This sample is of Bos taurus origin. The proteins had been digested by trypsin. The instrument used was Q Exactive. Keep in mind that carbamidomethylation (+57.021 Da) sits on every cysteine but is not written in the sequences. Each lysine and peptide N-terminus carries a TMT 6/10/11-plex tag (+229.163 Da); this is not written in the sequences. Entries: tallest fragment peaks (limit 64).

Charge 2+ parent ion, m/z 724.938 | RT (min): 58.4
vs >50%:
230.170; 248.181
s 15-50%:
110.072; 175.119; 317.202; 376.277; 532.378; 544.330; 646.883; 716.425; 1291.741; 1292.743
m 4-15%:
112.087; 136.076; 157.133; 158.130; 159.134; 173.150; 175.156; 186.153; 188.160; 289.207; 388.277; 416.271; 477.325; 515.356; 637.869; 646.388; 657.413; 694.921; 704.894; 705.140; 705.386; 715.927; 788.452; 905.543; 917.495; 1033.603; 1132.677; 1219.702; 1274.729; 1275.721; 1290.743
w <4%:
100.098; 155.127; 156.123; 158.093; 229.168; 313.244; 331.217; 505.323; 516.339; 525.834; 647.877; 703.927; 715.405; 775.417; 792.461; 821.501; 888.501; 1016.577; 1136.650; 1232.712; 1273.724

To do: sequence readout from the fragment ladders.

The neutral mass of the precursor (m/z 724.938, 2+) is 1447.861 Da.

Reading from the C-terminal end, the y series starts at water plus a proton (19.018):
y1 175.119: +156.101 = R
y2 532.378: +357.259 = K(+229.16)
y4 792.461: +260.083 = possibly E + M (order not shown)
y5 905.543: +113.082 = L/I
y6 1033.603: +128.060 = Q
y7 1132.677: +99.074 = V
Spacing between the final y ion and MH+: 316.19 = S with the terminal +229.16

b ladder as read from the N-terminus, with a proton (1.007) as the base:
b1 317.202: +316.195 = S with the terminal +229.16
b2 416.271: +99.069 = V
b3 544.330: +128.059 = Q
b4 657.413: +113.083 = L/I
b5 788.452: +131.039 = M
b6 917.495: +129.043 = E
The last b ion falls 513.36 short of MH+ minus water, which corresponds to possibly K(+229.16) + R (order not shown)

The peptide matched here is SVQLMEKR; its mass is calculated as 1447.859 Da. These steps cannot tell L from I.

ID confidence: 99%
Labelled peaks: [(112.087, "imm(R-NH3)"), (158.093, "y1-NH3"), (175.119, "y1"), (230.170, "tag ion"), (289.207, "a1"), (317.202, "b1"), (388.277, "a2"), (416.271, "b2"), (516.339, "a3"), (532.378, "y2"), (544.330, "b3"), (657.413, "b4"), (715.927, "precursor-H2O 2+"), (716.425, "precursor-NH3 2+"), (788.452, "b5"), (792.461, "y4"), (905.543, "y5"), (917.495, "b6"), (1016.577, "y6-NH3"), (1033.603, "y6"), (1132.677, "y7")]